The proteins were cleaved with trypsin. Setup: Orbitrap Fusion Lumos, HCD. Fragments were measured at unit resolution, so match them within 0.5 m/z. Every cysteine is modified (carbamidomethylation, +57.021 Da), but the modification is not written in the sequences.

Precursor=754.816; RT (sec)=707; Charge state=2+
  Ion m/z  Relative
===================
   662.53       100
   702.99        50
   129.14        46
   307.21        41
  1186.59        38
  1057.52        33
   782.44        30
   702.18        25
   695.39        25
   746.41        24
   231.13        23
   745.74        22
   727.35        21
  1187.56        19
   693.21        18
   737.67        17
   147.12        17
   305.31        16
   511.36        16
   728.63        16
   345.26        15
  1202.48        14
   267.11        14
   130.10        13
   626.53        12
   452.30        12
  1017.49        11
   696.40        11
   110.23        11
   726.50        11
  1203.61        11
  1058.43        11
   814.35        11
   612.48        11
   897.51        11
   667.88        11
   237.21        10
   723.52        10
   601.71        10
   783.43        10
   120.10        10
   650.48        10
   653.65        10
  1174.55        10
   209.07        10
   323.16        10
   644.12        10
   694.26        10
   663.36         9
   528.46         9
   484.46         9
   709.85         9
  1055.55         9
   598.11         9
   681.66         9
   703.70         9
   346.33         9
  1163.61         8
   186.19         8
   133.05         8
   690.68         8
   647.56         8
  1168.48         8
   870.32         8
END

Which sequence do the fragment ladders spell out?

Charge 2+ and m/z 754.816 put the neutral mass of the precursor at 1507.617 Da.

y ladder (C-terminus first), start = water + proton (19.018):
y1 147.12: +128.10 = K/Q
y2 307.21: +160.09 = C(+57.02)
y4 511.36: +204.15 = a gap, perhaps F + G, or G + M(+15.99)
y6 695.39: +184.03 = a gap, perhaps A + L/I, or P + S
y7 782.44: +87.05 = S
y8 897.51: +115.07 = D
y9 1057.52: +160.01 = C(+57.02)
y10 1186.59: +129.07 = E
MH+ - last y ion: 322.03 = a gap (residues unknown)

b ladder, read from the N-terminal end, beginning with a proton (1.007):
b2 186.19: +185.18 = a gap, perhaps A + N, or G + K/Q
b3 323.16: +136.97 = H
b4 452.30: +129.14 = E
b6 727.35: +275.05 = a gap, perhaps C(+57.02) + D, or F + K/Q, or K/Q + M(+15.99)
b7 814.35: +87.00 = S
b(n) 1055.55: +241.20 = a gap, perhaps K/Q + L/I
b(n) 1202.48: +146.93 = F
MH+ minus water minus the last b ion: 288.13 = a gap, perhaps C(+57.02) + K/Q

Joining the ladders at b 1055.55 and y 511.36: 57.28 = G

Sequence with mass gaps: (185.18 Da)HECDS(184.03 Da)GFC(K/Q).

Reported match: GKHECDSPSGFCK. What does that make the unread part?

Gap 185.18 -> GK (185.116)
Gap 184.03 -> PS (184.085)
Total: 1507.618 Da calculated, 1507.617 Da from the precursor.

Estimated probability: 99%
Marked peaks: imm(H) at 110.23, imm(F) at 120.10, y1-H2O at 129.14, y1 at 147.12, b2 at 186.19, b3-H2O at 305.31, y2 at 307.21, b3 at 323.16, b4 at 452.30, y4 at 511.36, b10++ at 528.46, y11++ at 662.53, y6 at 695.39, y6 iso1 at 696.40, y12++ at 726.50, b6 at 727.35, p-H2O++ at 745.74, y7 at 782.44, y7 iso1 at 783.43, b7 at 814.35, y8 at 897.51, b10 at 1055.55, y9 at 1057.52, y9 iso1 at 1058.43, y10-H2O at 1168.48, a11 at 1174.55, y10 at 1186.59, y10 iso1 at 1187.56, b11 at 1202.48, b11 iso1 at 1203.61